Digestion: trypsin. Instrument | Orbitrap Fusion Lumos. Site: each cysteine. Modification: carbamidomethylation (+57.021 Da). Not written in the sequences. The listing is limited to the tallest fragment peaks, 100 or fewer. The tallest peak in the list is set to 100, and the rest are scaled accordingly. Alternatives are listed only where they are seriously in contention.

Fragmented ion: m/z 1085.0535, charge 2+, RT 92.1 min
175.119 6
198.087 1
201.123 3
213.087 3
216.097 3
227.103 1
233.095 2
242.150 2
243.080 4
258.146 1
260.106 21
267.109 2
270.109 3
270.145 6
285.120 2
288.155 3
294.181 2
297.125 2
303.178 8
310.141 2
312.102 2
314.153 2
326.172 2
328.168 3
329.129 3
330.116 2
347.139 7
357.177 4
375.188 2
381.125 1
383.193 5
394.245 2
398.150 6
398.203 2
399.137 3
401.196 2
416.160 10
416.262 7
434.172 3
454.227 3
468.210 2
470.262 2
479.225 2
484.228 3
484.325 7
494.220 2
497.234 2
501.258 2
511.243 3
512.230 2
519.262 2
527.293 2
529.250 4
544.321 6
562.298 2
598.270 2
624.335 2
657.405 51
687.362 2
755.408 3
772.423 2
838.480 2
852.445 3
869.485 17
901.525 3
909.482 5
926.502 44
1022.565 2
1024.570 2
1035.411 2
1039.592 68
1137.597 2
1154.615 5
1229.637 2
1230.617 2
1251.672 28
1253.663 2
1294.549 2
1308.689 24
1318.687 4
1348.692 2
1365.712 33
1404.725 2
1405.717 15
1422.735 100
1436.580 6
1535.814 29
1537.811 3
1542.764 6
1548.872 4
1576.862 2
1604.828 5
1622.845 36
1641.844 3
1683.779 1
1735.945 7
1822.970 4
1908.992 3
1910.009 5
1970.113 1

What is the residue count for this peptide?
Length: 22 residues.

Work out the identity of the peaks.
{"y1 +R": 175.119, "y3 +GA": 303.178, "y4 +L": 416.262, "y5 +Q": 544.321, "y6 +L": 657.405, "y7 +D": 772.423, "y8 +P": 869.485, "y9 +G": 926.502, "y10 +L": 1039.592, "y11 +D": 1154.615, "y12 +P": 1251.672, "y13 +G": 1308.689, "y14 +G": 1365.712, "y15 +G": 1422.735, "y16 +L": 1535.814, "y17 +S": 1622.845, "y18 +I": 1735.945, "y19 +S": 1822.970, "y20 +S": 1910.009, "b2 +MQ": 260.106, "b3 +S": 347.139, "b4 +S": 434.172, "y5-NH3": 527.293, "y7-NH3": 755.408, "y9-NH3": 909.482, "y10-NH3": 1022.565, "y11-NH3": 1137.597, "y14-NH3": 1348.692, "y15-H2O": 1404.725, "y15-NH3": 1405.717, "y17-H2O": 1604.828, "b2-NH3": 243.080, "b3-H2O": 329.129, "b3-NH3": 330.116, "b4-H2O": 416.160, "b5-H2O": 529.250, "int QS-H2O": 198.087, "int SI": 201.123, "int PD": 213.087, "int QS": 216.097, "int LQ": 242.150, "int SLG": 258.146, "int GPD": 270.109, "int SSI-H2O": 270.145, "int SSI": 288.155, "int PDL": 326.172, "int DLQ": 357.177, "int SSIS": 375.188, "int GPDL": 383.193, "int PDLQ": 454.227, "int DLQL": 470.262, "int PDLQLG": 624.335}

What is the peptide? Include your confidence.
MQSSISLGGGPDLGPDLQLGAR
Confidence: 99%

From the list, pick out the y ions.
y1, y3, y4, y5, y6, y7, y8, y9, y10, y11, y12, y13, y14, y15, y16, y17, y18, y19 and y20.

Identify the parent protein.
Uncharacterized protein (g.33576, A0A1B6GL70, Cuerna arida), residues 289 to 310.